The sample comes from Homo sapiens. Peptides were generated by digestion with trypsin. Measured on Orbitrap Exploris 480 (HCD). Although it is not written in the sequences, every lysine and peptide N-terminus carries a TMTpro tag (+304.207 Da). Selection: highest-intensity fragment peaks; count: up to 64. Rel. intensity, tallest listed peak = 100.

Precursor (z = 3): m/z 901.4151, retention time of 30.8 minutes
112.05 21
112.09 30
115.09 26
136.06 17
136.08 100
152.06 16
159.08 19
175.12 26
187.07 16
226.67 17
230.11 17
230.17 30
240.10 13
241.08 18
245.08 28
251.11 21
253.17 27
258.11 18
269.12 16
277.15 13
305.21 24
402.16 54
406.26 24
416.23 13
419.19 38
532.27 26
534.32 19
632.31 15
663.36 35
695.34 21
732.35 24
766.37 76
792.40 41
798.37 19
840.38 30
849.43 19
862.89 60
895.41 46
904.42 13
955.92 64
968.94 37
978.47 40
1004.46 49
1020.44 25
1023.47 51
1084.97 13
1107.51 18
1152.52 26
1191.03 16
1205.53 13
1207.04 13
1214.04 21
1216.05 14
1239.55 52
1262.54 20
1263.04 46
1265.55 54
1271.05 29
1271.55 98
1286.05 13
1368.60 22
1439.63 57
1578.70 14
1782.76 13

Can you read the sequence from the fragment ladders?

The precursor ion at m/z 901.4151 carries charge 3+, so its neutral mass is 2701.223 Da.

The y-ion series, read from the C-terminus, with a start of 19.018 (water plus a proton):
y? 419.19: +400.17 = unidentified residues
y? 532.27: +113.08 = L/I
y? 695.34: +163.07 = Y
y? 766.37: +71.03 = A
y? 895.41: +129.04 = E
y? 1023.47: +128.06 = Q
y? 1152.52: +129.05 = E
y? 1239.55: +87.03 = S
y? 1368.60: +129.05 = E
y? 1439.63: +71.03 = A
Remainder from the last y ion to MH+: 1262.60 = unidentified residues

b series, read from the N-terminus, starting from a proton (1.007):
b1 406.26: +405.25 = T with the terminal +304.21
b2 534.32: +128.06 = Q
b3 663.36: +129.04 = E
b4 792.40: +129.04 = E
b5 849.43: +57.03 = G
b6 978.47: +129.04 = E
b7 1107.51: +129.04 = E

Given the precursor mass, the b ion at 1107.51 and the y ion at 1439.63 break bonds that are 156.10 apart: R

These singly charged ions give only part of the sequence: TQEEGEERAESEQEAYL(400.17 Da). Mass does not tell L from I, so L stands for either.

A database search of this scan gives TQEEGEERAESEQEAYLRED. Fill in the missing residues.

400.17: RED, 400.171 by calculation
Its calculated mass is 2701.228 Da, and the precursor gives 2701.223.

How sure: very high, 99%
Peak annotations: {"y3 +RED": 419.19, "y4 +L": 532.27, "y5 +Y": 695.34, "y6 +A": 766.37, "y7 +E": 895.41, "y8 +Q": 1023.47, "y9 +E": 1152.52, "y10 +S": 1239.55, "y11 +E": 1368.60, "y12 +A": 1439.63, "y13^2 +R": 798.37, "y14^2 +E": 862.89, "y16^2 +GE": 955.92, "y17^2 +E": 1020.44, "y18^2 +E": 1084.97, "b1 +T": 406.26, "b2 +Q": 534.32, "b3 +E": 663.36, "b4 +E": 792.40, "b5 +G": 849.43, "b6 +E": 978.47, "b7 +E": 1107.51, "b8^2 +R": 632.31, "b10^2 +AE": 732.35, "b12^2 +SE": 840.38, "b13^2 +Q": 904.42, "b14^2 +E": 968.94, "b15^2 +A": 1004.46, "y2-H2O": 245.08, "y3-NH3": 402.16, "y13-NH3": 1578.70, "EG-CO internal": 159.08, "EG internal": 187.07, "QE-CO internal": 230.11, "QE-H2O internal": 240.10, "QE internal": 258.11, "YL internal": 277.15, "Imm-R-NH3": 112.09, "Imm-Y": 136.08, "whole tag": 305.21}